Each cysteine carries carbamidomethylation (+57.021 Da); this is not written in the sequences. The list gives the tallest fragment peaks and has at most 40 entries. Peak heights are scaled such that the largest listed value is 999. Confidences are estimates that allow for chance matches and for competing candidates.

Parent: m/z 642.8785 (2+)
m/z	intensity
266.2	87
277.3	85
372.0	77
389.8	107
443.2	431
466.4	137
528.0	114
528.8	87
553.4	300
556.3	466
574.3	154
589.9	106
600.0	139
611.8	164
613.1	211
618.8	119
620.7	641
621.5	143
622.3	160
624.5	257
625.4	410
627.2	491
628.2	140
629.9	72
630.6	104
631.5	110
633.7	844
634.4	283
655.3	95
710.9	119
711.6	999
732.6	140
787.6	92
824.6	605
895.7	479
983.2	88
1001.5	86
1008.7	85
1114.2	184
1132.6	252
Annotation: 711.6 [y7], 633.7 [parent-H2O^2+], 824.6 [y8], 895.7 [y9], 556.3 [b5-H2O], 443.2 [b4-H2O], 553.4 [y5], 1132.6 [b11], 574.3 [b5], 732.6 [b7], 466.4 [y4], 266.2 [y2], 277.3 [b2], 1008.7 [y10], 372.0 [b3-H2O]
Sequence: EFLALASSSLLK(+6.02), probability 0.99
Formula: C53[13C]6H99N13O18 | Precursor error: -0.6 ppm | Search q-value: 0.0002 | Source protein: Nck-associated protein 1 (Nckap1, P28660) | Residues: 1057-1068 | Precursor neutral mass: 1283.742 Da

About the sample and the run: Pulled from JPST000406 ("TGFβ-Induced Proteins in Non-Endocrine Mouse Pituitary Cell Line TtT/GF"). The sample originates from Mus musculus. The study asks which proteins are induced by TGFβ in the mouse pituitary cell line TtT/GF, which has folliculostellate and pericyte-like properties. SILAC was used: vehicle-treated cells in light medium were mixed with heavy-labelled cells treated with TGFβ or with the TGFβ receptor I inhibitor SB431542, in three experiments, with fractionated samples measured twice. Protein digestion was performed with trypsin. Spectra from LTQ Orbitrap. Fragments were measured at unit resolution, so match them within 0.5 m/z.